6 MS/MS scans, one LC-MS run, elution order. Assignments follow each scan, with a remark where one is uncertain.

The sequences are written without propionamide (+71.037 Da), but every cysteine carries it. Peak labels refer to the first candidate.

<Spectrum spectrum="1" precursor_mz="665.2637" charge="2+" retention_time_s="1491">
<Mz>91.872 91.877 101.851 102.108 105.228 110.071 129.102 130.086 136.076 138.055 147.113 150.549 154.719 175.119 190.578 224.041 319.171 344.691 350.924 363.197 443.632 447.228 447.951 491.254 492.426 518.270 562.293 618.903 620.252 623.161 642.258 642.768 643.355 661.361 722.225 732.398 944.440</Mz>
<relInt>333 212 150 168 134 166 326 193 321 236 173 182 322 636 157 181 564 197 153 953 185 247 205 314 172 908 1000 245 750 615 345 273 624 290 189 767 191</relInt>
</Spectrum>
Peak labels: no ion series assigned
Matches: no confident match

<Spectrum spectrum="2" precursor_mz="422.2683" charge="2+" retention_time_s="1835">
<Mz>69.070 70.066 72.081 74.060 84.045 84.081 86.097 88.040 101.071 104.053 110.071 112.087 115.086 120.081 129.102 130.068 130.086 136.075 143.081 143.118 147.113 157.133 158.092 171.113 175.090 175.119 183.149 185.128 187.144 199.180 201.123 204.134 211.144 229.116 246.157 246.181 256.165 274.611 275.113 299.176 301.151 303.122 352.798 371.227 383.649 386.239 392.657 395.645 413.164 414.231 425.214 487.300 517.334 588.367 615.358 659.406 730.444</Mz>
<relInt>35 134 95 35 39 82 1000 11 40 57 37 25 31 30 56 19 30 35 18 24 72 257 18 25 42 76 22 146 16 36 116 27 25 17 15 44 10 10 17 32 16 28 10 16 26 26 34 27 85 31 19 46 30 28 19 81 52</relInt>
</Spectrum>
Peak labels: 86.097 imm(L/I) | 157.133 a2 | 185.128 b2 | 201.123 int. LS | 84.081 imm(K-NH3) | 659.406 y7 | 147.113 y1 | 129.102 y1-H2O | 730.444 y8 | 115.086 int. AA-CO | 130.086 y1-NH3 | 517.334 y5 | 588.367 y6 | 386.239 y4-H2O | 171.113 int. GI | 143.118 int. GI-CO | 143.081 int. AA | 371.227 int. LSGI | 256.165 b3
Matches:
  LAAALSGIK, moderate, 80%

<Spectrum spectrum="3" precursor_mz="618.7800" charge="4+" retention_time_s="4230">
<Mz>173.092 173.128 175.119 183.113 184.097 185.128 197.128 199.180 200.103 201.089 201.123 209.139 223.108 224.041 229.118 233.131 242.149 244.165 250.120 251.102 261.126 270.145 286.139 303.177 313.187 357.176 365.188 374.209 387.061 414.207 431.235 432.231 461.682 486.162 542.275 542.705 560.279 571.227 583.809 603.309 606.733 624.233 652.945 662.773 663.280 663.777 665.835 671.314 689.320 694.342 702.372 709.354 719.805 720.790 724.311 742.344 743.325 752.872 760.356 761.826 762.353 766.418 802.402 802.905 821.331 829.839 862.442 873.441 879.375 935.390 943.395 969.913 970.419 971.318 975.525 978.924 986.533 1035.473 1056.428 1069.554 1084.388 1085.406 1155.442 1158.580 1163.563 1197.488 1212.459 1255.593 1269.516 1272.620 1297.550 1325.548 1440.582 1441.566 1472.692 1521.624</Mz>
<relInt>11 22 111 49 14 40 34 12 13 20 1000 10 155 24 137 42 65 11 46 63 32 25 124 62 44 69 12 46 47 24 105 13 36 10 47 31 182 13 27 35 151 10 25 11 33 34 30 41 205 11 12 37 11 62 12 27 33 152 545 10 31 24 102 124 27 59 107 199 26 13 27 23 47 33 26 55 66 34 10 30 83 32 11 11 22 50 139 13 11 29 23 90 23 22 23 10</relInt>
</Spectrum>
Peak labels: no ion series assigned
Matches: unknown

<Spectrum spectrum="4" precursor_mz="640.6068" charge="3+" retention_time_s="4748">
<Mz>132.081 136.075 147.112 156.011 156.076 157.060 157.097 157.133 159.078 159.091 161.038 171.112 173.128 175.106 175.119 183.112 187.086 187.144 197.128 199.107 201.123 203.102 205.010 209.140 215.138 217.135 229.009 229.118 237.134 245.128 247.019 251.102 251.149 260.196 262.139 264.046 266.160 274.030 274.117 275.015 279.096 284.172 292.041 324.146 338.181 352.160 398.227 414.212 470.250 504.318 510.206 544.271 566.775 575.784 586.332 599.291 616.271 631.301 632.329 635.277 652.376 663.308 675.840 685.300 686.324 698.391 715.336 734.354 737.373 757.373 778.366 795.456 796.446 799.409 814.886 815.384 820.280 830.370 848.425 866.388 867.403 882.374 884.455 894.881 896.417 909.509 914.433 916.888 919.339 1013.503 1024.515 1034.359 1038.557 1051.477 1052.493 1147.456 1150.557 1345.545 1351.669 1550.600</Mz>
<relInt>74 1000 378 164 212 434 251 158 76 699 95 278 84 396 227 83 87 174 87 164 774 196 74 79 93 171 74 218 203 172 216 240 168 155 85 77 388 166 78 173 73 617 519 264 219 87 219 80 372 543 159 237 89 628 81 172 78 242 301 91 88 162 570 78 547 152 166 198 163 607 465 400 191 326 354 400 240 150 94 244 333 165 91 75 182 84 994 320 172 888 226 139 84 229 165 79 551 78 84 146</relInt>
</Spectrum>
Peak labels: no ion series assigned
Matches: no peptide assigned

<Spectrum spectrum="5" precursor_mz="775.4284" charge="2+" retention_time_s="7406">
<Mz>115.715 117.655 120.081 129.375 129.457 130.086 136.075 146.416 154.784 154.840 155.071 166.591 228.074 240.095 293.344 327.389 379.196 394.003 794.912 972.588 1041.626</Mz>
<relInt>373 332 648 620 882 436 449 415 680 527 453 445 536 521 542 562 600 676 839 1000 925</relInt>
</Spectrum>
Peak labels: no ion series assigned
Matches: no peptide assigned

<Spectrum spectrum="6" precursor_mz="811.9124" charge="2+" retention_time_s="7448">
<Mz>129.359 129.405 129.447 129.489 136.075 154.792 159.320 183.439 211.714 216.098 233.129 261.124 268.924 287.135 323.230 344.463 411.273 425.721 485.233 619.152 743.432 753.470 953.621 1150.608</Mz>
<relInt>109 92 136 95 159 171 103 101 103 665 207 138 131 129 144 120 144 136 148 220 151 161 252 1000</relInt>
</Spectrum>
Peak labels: 1150.608 y9 | 216.098 b2 | 233.129 int. PY-CO | 136.075 imm(Y) | 743.432 y6 | 261.124 int. PY | 287.135 b3
Matches:
  NTAWPYFLPMLNR, moderate, 70%

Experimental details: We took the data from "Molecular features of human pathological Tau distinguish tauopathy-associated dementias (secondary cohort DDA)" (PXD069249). organism=Homo sapiens. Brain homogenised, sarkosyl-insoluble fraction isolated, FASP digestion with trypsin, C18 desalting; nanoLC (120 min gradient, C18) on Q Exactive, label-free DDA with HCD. Conditions of this sample: material: brain tissue, Brodmann area 39; extract: sarkosyl-insoluble fraction; clinical group: progressive supranuclear palsy. Proteins were proteolysed with trypsin. Instrument: Q Exactive HF (fragmentation by HCD).